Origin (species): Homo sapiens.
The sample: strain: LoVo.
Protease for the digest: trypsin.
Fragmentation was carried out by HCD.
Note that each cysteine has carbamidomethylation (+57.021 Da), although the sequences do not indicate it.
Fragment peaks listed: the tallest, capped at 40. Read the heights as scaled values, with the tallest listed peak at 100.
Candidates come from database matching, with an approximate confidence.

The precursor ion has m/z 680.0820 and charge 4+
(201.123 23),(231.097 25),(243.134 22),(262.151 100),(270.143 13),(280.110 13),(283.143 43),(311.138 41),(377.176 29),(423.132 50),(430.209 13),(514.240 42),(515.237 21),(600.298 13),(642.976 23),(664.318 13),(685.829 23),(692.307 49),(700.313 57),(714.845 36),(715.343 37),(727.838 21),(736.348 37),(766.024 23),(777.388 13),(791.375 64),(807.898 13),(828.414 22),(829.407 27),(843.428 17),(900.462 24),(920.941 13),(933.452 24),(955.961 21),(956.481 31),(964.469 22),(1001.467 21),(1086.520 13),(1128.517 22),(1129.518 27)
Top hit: [+43.0058]-LGVCFDVPTASVTEIQEKWHDSR (80%); or LGVCFDVPTASVTEIQEK[+43.0058]WHDSR (5%)
Positional isomers that this scan does not fully resolve.
Neutral mass: 2716.299 Da
Annotation for the leading candidate:
- 262.15: y2
- 270.14: PTA internal
- 377.18: y3
- 423.13: CFD internal
- 514.24: y4
- 664.32: y10^2
- 700.31: y5
- 714.85: y11^2
- 715.34: y11^2 13C
- 807.90: y13^2
- 828.41: y6
- 843.43: y14^2
- 933.45: y16-18^2